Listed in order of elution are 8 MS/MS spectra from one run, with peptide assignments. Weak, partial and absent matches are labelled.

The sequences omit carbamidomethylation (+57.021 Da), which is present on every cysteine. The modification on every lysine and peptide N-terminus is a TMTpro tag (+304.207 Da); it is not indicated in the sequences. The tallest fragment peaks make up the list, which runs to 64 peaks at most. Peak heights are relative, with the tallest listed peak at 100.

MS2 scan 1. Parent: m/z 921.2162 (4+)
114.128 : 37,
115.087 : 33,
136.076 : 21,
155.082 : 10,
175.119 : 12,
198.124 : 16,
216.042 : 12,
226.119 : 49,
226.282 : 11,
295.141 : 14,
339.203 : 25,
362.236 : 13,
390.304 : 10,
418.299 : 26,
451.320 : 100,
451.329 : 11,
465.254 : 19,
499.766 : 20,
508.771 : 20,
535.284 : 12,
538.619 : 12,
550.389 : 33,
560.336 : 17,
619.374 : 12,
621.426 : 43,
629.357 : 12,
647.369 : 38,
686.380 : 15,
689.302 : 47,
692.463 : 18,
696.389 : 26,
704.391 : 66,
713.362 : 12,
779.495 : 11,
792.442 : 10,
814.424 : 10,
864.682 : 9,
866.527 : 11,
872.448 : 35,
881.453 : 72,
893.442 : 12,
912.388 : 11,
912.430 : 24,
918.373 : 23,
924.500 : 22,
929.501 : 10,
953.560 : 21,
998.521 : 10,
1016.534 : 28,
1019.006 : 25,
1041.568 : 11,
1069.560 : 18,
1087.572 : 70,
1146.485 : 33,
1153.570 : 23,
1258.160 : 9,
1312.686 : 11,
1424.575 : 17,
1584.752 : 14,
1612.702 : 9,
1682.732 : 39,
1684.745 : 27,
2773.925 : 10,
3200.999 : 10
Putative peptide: GPTSGPQSAPQIYGPPQY[Phospho]NIQYSSSAAVK (possible) / GPTSGPQSAPQIYGPPQYNIQY[Phospho]SSSAAVK (possible) / GPTSGPQSAPQIY[Phospho]GPPQYNIQYSSSAAVK (unlikely)
The site of the modification is ambiguous.
Protein match: Erbin (ERBIN, Q96RT1)
Labelled peaks (top candidate): 136.076 -> immonium Y; 155.082 -> internal GP; 198.124 -> internal PQ-CO; 216.042 -> immonium Y(ph); 226.119 -> internal PQ; 339.203 -> internal PQI; 362.236 -> b1; 451.320 -> y1; 550.389 -> y2; 560.336 -> b3; 619.374 -> a4; 621.426 -> y3; 629.357 -> b4-H2O; 647.369 -> b4; 686.380 -> b5-H2O; 692.463 -> y4; 704.391 -> b5; 779.495 -> y5; 866.527 -> y6; 929.501 -> b7; 953.560 -> y7; 998.521 -> b8-H2O; 1016.534 -> b8; 1019.006 -> y15++; 1069.560 -> b9-H2O; 1087.572 -> b9; 1312.686 -> b11

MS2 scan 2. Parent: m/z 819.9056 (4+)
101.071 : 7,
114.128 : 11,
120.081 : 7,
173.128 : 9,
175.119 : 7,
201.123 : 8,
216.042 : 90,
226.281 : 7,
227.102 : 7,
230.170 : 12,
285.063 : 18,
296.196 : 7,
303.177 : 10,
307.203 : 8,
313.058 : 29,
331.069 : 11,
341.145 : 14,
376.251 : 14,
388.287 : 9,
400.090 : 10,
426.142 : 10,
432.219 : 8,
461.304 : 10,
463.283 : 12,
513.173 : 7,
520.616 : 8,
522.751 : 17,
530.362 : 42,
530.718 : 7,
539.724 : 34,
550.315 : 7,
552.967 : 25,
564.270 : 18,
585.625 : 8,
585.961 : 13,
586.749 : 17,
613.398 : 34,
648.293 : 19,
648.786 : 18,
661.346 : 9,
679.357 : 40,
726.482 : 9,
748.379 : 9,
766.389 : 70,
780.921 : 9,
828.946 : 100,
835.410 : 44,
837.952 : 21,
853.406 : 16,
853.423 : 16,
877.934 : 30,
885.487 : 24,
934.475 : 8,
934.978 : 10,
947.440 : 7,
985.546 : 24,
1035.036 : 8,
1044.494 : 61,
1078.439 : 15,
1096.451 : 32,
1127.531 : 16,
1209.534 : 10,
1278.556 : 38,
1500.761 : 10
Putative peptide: ASSESSY[Phospho]LSILPKT[Phospho]PEGISEEQR (confident)
Mass error: +2.2 ppm; Share of listed intensity explained: 72%; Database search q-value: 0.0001; Protein match: Pleckstrin homology-like domain family B member 2 (PHLDB2, Q86SQ0)
Labelled peaks: 101.071 -> immonium Q; 173.128 -> internal LS-CO; 175.119 -> y1; 201.123 -> internal LS; 216.042 -> immonium Y(ph); 227.102 -> internal PE; 303.177 -> y2; 313.058 -> internal SY[Phospho]-H2O; 331.069 -> internal SY[Phospho]; 376.251 -> b1; 432.219 -> y3; 463.283 -> b2; 522.751 -> y9++; 530.362 -> internal PK; 550.315 -> b3; 564.270 -> y10-H3PO4++; 585.625 -> y12+++; 585.961 -> y12+++ isotope; 648.293 -> y5; 661.346 -> b4-H2O; 679.357 -> b4; 748.379 -> b5-H2O; 766.389 -> b5; 828.946 -> y12-H3PO4++; 835.410 -> b6-H2O; 853.423 -> b6; 877.934 -> y12++; 885.487 -> y13-H3PO4++; 934.475 -> y13++; 934.978 -> y13++ isotope; 947.440 -> y8; 985.546 -> y15-H3PO4++; 1044.494 -> y9; 1078.439 -> b7-H2O; 1096.451 -> b7; 1127.531 -> y10-H3PO4; 1209.534 -> b8; 1278.556 -> b9-H2O

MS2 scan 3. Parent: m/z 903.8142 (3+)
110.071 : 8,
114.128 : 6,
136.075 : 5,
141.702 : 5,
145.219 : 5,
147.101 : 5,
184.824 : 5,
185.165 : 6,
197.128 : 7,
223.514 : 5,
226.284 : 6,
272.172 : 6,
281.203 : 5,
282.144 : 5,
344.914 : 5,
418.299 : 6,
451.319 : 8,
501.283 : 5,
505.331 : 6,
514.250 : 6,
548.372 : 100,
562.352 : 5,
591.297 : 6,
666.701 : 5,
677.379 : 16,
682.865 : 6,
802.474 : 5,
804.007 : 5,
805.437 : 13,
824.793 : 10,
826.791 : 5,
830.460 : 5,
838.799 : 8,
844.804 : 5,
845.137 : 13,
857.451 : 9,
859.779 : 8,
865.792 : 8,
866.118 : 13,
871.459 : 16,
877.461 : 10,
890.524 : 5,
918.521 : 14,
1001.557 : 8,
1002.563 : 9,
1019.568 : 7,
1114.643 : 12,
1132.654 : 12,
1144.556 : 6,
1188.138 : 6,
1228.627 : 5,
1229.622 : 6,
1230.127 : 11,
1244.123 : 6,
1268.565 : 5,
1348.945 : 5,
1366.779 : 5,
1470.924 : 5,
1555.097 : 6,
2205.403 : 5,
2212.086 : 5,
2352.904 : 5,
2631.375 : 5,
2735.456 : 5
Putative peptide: LSGDQITLPTTVDY[Phospho]SSVPK (likely) / LSGDQITLPTT[Phospho]VDYSSVPK (unlikely)
The site of the modification is ambiguous.
Protein match: Receptor-binding cancer antigen expressed on SiSo cells (EBAG9, O00559)
Labelled peaks (top candidate): 136.075 -> immonium Y; 418.299 -> b1; 451.319 -> y1; 505.331 -> b2; 514.250 -> internal PTTVD; 548.372 -> y2; 562.352 -> b3; 677.379 -> b4; 805.437 -> b5; 890.524 -> a6; 918.521 -> b6; 1001.557 -> b7-H2O; 1002.563 -> b7-H2O isotope; 1019.568 -> b7; 1114.643 -> b8-H2O; 1132.654 -> b8

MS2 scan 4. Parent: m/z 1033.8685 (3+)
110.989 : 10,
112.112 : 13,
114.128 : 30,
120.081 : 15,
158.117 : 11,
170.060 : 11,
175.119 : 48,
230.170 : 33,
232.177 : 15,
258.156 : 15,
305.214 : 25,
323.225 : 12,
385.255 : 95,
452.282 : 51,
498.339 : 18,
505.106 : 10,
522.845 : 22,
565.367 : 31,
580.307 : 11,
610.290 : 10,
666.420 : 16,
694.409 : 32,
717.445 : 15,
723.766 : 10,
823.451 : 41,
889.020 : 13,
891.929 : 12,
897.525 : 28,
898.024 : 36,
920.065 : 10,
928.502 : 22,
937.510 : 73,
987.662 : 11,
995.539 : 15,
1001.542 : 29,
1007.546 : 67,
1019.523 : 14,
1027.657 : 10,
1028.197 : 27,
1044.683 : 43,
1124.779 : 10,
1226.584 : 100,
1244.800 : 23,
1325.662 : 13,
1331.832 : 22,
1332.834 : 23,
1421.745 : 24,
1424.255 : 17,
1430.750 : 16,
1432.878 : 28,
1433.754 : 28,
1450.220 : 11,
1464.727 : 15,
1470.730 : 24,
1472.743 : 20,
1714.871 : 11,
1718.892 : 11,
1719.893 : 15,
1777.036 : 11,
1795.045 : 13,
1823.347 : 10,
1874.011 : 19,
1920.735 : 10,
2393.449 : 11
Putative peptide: FLEENSSDPTY[Phospho]TSSLGGKIPIR (likely) / FLEENSSDPT[Phospho]YTSSLGGKIPIR (unlikely)
The site of the modification is ambiguous.
Protein match: Ephrin type-B receptor 4 (EPHB4, P54760)
Labelled peaks (top candidate): 120.081 -> immonium F; 175.119 -> y1; 305.214 -> cleaved tag; 385.255 -> y3; 452.282 -> b1; 498.339 -> y4; 522.845 -> y7++; 565.367 -> b2; 666.420 -> y10++; 694.409 -> b3; 823.451 -> b4; 928.502 -> y14-H2O++; 987.662 -> y6; 1027.657 -> y7-NH3; 1028.197 -> p-NH3+++; 1044.683 -> y7; 1226.584 -> b8; 1244.800 -> y9; 1331.832 -> y10; 1332.834 -> y10 isotope; 1432.878 -> y11; 1874.011 -> y14

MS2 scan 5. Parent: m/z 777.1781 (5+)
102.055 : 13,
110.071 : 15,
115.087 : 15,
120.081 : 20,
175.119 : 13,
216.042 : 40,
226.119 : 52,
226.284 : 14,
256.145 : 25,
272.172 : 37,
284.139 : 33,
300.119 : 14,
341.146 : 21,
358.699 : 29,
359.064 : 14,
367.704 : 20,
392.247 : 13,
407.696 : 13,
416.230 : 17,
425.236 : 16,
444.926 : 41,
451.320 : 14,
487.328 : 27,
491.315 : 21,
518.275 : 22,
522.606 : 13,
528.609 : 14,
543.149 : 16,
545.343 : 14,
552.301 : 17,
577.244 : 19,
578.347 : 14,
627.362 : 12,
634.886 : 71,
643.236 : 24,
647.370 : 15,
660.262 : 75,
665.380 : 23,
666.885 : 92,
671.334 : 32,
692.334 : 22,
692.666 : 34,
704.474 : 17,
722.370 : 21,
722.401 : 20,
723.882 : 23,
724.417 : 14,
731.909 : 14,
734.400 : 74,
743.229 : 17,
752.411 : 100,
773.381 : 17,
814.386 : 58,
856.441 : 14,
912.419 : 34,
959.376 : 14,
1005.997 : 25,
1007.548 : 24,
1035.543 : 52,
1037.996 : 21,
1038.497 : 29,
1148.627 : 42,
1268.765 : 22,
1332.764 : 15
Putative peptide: SVSSSPWLPQDGFDPSDY[Phospho]AEPM[Oxidation]DAVVKPR (probable)
Mass error: +0.6 ppm; Share of listed intensity explained: 63%; Protein match: Rho GTPase-activating protein 35 (ARHGAP35, Q9NRY4)
Labelled peaks: 102.055 -> immonium E; 120.081 -> immonium F; 175.119 -> y1; 216.042 -> immonium Y(ph); 272.172 -> y2; 300.119 -> internal DPS; 341.146 -> internal PQD; 392.247 -> b1; 444.926 -> y9+++; 487.328 -> y6++; 491.315 -> b2; 543.149 -> internal PSDY[Phospho]; 578.347 -> b3; 634.886 -> y9-CH4SO++; 647.370 -> b4-H2O; 660.262 -> internal PQDGFD; 665.380 -> b4; 666.885 -> y9++; 692.334 -> y15+++; 692.666 -> y15+++ isotope; 704.474 -> y3; 722.401 -> y10-H2O++; 724.417 -> a5; 734.400 -> b5-H2O; 743.229 -> internal PSDY[Phospho]AE; 752.411 -> b5; 1005.997 -> y15-CH4SO++; 1007.548 -> a7; 1035.543 -> b7; 1037.996 -> y15++; 1038.497 -> y15++ isotope; 1148.627 -> b8; 1268.765 -> y9-CH4SO; 1332.764 -> y9

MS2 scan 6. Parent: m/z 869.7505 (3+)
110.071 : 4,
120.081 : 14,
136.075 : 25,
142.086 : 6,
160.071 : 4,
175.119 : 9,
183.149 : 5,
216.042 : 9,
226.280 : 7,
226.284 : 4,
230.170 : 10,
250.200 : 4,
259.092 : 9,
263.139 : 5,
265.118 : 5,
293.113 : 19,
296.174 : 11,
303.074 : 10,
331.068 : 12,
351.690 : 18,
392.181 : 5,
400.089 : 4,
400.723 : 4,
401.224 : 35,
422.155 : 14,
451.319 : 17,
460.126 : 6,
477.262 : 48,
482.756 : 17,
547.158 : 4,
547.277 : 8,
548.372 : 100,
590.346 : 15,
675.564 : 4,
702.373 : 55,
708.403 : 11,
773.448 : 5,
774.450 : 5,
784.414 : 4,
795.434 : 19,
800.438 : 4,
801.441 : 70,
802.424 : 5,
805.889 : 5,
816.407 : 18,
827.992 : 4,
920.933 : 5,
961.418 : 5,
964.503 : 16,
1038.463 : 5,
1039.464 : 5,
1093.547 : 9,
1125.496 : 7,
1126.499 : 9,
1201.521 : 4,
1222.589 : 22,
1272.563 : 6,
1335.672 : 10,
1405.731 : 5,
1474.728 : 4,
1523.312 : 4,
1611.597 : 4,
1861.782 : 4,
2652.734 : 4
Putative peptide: GDPQVYEELFSY[Phospho]SCPK (confident)
Mass error: +1.4 ppm; Share of listed intensity explained: 68%; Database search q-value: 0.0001; Protein match: Eukaryotic translation initiation factor 3 subunit L (EIF3L, Q9Y262)
Labelled peaks: 120.081 -> immonium F; 136.075 -> immonium Y; 216.042 -> immonium Y(ph); 259.092 -> internal EE; 263.139 -> internal VY; 265.118 -> internal YE-CO; 293.113 -> internal YE; 303.074 -> internal SY[Phospho]-CO; 331.068 -> internal SY[Phospho]; 392.181 -> internal VYE; 422.155 -> internal YEE; 451.319 -> y1; 477.262 -> b2; 548.372 -> y2; 702.373 -> b4; 708.403 -> y3; 773.448 -> a5; 784.414 -> b5-NH3; 795.434 -> y4; 801.441 -> b5; 964.503 -> b6; 1038.463 -> y5; 1039.464 -> y5 isotope; 1093.547 -> b7; 1125.496 -> y6; 1126.499 -> y6 isotope; 1222.589 -> b8; 1272.563 -> y7; 1335.672 -> b9

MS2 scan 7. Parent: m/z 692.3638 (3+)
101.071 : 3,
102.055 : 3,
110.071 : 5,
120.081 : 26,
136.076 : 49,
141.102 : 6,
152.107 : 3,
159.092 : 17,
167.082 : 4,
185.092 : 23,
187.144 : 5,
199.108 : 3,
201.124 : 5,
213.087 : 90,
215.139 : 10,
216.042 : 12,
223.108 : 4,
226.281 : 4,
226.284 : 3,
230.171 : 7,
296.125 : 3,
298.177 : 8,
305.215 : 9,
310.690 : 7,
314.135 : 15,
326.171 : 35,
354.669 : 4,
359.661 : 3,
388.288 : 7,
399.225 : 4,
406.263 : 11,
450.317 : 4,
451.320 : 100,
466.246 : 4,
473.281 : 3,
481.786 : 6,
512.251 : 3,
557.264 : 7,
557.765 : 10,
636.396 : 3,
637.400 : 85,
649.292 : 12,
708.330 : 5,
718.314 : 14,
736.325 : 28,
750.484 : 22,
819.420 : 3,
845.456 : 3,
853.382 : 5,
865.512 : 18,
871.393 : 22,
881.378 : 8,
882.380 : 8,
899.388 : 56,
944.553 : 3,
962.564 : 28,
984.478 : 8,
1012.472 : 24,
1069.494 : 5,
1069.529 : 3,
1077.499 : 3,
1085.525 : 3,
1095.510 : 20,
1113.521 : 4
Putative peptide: TY[Phospho]SYLTPDLWK (confident)
Mass error: +1.1 ppm; Share of listed intensity explained: 83%; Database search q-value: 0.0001; Protein match: Small ribosomal subunit protein uS5 (RPS2, P15880)
Labelled peaks: 136.076 -> immonium Y; 159.092 -> immonium W; 185.092 -> internal PD-CO; 187.144 -> internal LT-CO; 199.108 -> internal TP; 213.087 -> internal PD; 215.139 -> internal LT; 216.042 -> immonium Y(ph); 296.125 -> internal TPD-H2O; 305.215 -> cleaved tag; 310.690 -> y2-NH3++; 314.135 -> internal TPD; 326.171 -> internal PDL; 406.263 -> b1; 451.320 -> y1; 481.786 -> y5++; 512.251 -> internal PDLW; 637.400 -> y2; 649.292 -> b2; 708.330 -> a3; 718.314 -> b3-H2O; 736.325 -> b3; 750.484 -> y3; 865.512 -> y4; 871.393 -> a4; 881.378 -> b4-H2O; 882.380 -> b4-H2O isotope; 899.388 -> b4; 944.553 -> y5-H2O; 962.564 -> y5; 984.478 -> a5; 1012.472 -> b5; 1085.525 -> a6; 1095.510 -> b6-H2O; 1113.521 -> b6

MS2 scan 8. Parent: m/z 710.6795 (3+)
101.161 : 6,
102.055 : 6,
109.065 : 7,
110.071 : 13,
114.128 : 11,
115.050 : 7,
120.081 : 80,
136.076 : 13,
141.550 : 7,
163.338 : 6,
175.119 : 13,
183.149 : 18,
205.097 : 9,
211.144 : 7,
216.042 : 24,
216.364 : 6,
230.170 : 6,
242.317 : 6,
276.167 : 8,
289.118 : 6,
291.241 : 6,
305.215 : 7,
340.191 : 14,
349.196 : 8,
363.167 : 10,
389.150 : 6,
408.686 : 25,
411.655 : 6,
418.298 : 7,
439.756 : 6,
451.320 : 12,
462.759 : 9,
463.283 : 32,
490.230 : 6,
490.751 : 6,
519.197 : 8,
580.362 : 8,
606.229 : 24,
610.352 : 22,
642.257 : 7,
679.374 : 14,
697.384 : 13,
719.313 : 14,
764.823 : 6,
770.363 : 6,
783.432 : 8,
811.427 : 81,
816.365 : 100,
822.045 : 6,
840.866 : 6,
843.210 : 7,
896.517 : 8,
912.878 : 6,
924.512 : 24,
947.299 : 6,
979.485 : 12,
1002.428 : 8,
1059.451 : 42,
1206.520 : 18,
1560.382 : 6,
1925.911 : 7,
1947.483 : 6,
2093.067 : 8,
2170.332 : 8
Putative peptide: SAFSNLFGGEPLSY[Phospho]TR (confident)
Mass error: +0.5 ppm; Share of listed intensity explained: 70%; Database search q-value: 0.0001; Protein match: Transferrin receptor protein 1 (TFRC, P02786)
Labelled peaks: 102.055 -> immonium E; 115.050 -> internal GG; 120.081 -> immonium F; 136.076 -> immonium Y; 175.119 -> y1; 183.149 -> internal PL-CO; 205.097 -> internal FG; 211.144 -> internal PL; 216.042 -> immonium Y(ph); 276.167 -> y2; 305.215 -> cleaved tag; 408.686 -> y6++; 463.283 -> b2; 519.197 -> y3; 606.229 -> y4; 610.352 -> b3; 642.257 -> internal PLSY[Phospho]T; 679.374 -> b4-H2O; 697.384 -> b4; 719.313 -> y5; 783.432 -> a5; 811.427 -> b5; 816.365 -> y6; 896.517 -> a6; 924.512 -> b6; 1002.428 -> y8; 1059.451 -> y9; 1206.520 -> y10

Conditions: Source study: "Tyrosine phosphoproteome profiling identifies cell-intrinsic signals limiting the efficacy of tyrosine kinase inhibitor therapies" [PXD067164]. Organism(s): Homo sapiens. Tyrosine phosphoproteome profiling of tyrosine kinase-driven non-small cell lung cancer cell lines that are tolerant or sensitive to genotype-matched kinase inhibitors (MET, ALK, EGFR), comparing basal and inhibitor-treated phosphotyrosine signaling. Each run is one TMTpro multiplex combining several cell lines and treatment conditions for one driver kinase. Recorded for this sample: material: cultured cancer cells; medium: RPMI-1640 with 10% FBS; extract: phosphotyrosine peptide immunoprecipitation then Fe-NTA enrichment. Protease used: trypsin. MS instrument: Orbitrap Exploris 480 | fragmentation: HCD.